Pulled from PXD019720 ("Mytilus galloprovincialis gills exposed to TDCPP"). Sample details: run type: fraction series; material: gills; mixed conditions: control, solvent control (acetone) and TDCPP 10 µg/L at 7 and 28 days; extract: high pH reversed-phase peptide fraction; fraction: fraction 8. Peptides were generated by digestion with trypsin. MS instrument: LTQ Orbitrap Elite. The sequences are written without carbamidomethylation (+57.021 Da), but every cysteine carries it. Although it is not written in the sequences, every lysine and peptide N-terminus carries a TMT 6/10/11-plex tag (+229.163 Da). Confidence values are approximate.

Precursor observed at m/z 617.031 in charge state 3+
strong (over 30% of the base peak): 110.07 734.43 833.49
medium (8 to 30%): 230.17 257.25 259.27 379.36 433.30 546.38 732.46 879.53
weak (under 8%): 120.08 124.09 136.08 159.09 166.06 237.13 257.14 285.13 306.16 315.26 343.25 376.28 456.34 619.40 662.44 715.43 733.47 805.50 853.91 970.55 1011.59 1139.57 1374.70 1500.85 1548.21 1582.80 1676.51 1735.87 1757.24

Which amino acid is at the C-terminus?
Lysine (K)

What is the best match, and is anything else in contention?
LLYDVHFWIGK
How sure: 0.99
Next best: nothing close

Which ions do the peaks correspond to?
y1 +K	376.28
y2 +G	433.30
y3 +I	546.38
y4 +W	732.46
y5 +F	879.53
b1 +L	343.25
b2 +L	456.34
b3 +Y	619.40
b4 +D	734.43
b5 +V	833.49
b6 +H	970.55
y4-NH3	715.43
a1	315.26
a5	805.50
int VH	237.13
int HF-CO	257.14
int HF	285.13
imm(H)	110.07
imm(F)	120.08
imm(Y)	136.08
imm(W)	159.09
cleaved tag	230.17

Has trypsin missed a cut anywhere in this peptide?
No missed sites.

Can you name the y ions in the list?
y1, y2, y3, y4 and y5.

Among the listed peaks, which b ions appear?
b1, b2, b3, b4, b5 and b6.

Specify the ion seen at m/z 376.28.
Assignment for m/z 376.28: y1, i.e. the last residue (K), charge 1+.